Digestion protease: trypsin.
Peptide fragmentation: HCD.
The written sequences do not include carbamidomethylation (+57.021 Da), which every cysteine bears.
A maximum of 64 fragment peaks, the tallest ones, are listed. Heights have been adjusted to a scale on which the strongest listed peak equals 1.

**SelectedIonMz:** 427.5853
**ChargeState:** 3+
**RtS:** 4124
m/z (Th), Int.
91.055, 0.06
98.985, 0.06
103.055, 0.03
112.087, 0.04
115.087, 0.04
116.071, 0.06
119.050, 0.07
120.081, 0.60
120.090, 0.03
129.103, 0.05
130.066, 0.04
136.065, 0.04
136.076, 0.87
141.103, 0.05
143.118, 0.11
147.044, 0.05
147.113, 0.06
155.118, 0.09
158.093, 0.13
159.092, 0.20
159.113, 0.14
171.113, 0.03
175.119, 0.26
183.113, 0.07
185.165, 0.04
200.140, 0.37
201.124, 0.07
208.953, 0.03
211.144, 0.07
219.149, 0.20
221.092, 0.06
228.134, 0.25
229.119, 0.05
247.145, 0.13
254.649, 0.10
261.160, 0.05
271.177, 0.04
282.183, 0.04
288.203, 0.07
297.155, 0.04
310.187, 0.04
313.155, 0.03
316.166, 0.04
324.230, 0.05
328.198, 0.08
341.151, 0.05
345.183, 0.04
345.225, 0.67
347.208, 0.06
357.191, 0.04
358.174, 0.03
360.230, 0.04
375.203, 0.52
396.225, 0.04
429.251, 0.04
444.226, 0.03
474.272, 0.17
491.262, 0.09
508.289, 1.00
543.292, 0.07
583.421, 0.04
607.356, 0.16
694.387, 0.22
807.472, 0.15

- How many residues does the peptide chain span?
  It contains 11 residues.

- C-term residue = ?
  Arginine, i.e. R.

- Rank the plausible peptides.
  NLFVISVYGIR
Probability correct: 99%
Close rivals: none

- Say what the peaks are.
  y4 = 508.289 | imm Y = 136.076 | y3 = 345.225 | imm F = 120.081 | b3 = 375.203 | a2 = 200.140 | y1 = 175.119 | b2 = 228.134 | y6 = 694.387 | internal-FV-CO = 219.149 | b4 = 474.272 | y5 = 607.356 | y7 = 807.472 | internal-FV = 247.145 | y1-NH3 = 158.093 | internal-GI-CO = 143.118 | y4++ = 254.649 | y4-NH3 = 491.262 | y3-NH3 = 328.198 | internal-IS = 201.124 | internal-IS-H2O = 183.113 | y2 = 288.203 | a3 = 347.208 | internal-YG = 221.092 | internal-LF = 261.160 | y2-NH3 = 271.177 | b3-H2O = 357.191 | imm R-NH3 = 112.087 | internal-LFV = 360.230 | internal-GI = 171.113 | b3-NH3 = 358.174

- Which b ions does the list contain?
  b2, b3 and b4.

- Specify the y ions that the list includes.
  y1, y2, y3, y4, y5, y6 and y7.